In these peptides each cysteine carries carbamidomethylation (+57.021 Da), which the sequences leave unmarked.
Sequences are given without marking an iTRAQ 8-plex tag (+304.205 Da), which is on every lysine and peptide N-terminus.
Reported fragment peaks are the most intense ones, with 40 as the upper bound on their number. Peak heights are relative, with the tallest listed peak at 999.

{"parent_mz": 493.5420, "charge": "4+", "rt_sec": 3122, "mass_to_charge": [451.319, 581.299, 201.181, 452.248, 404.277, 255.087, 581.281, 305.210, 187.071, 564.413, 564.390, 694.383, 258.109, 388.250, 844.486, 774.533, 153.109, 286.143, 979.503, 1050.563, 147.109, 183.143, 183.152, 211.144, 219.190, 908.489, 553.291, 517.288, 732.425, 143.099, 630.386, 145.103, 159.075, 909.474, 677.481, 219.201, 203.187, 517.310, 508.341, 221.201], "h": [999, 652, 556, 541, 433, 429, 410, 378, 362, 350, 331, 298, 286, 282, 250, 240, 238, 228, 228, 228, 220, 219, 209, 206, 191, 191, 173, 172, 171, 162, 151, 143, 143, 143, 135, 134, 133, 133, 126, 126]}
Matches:
1) M(ox)ELVDAAFPLLK - 0.99
Mods: oxidation on M1 | Chemical formula: C77[13C]14H151N19[15N]2O24S | Calculated mass: 1970.1372 Da | Observed mass: 1970.139 Da | Residues the ladder does not order: V4-A6
Labelled peaks: 258.109 is internal-DAA, 286.143 is internal-VDA, 451.319 is y1, 452.248 is b1, 553.291 is a2, 564.413 is y2, 581.299 is b2, 630.386 is y9-H2O 2+, 677.481 is y3, 694.383 is b3, 774.533 is y4, 979.503 is b6, 1050.563 is b7

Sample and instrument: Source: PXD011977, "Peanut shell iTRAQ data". Derived from Arachis hypogaea. enzyme=trypsin. Note that the instrument was TripleTOF 5600.